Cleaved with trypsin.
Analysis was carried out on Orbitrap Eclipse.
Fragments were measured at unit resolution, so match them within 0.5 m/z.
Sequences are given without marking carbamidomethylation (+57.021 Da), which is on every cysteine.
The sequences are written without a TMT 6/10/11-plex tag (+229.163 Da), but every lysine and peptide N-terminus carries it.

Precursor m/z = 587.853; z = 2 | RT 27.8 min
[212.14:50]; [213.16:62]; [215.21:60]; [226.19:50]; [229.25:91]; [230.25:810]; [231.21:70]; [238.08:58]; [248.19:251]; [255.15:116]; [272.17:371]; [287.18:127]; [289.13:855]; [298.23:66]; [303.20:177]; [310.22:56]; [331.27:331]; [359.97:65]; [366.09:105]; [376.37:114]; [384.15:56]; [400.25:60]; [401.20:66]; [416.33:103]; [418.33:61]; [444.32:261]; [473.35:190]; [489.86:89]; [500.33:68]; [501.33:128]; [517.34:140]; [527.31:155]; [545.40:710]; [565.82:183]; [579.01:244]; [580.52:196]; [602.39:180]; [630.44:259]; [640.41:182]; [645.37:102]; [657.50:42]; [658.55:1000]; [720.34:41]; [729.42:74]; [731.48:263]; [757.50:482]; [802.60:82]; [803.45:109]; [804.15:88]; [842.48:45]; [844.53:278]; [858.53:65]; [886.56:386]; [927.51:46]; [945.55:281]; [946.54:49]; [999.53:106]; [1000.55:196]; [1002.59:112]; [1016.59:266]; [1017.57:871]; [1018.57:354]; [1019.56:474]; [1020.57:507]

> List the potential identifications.
TLTLVENR
Probability: 99%

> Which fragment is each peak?
b4 = 658.55, y2 = 289.13, b3 = 545.40, b5 = 757.50, b6 = 886.56, y2-NH3 = 272.17, b1 = 331.27, y7 = 844.53, y6 = 731.48, b2 = 444.32, y5 = 630.44, p-H2O²⁺ = 579.01, b7 = 1000.55, b4-H2O = 640.41, a1 = 303.20, b3-H2O = 527.31, y4 = 517.34, a2 = 416.33, y4-NH3 = 500.33, y3-NH3 = 401.20, a6 = 858.53, y3 = 418.33, y3-H2O = 400.25

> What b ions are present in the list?
b1, b2, b3, b4, b5, b6 and b7.

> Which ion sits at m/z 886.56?
m/z 886.56 is labelled b6, which refers to the first 6 residues (TLTLVE), charge 1+.

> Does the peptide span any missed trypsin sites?
None.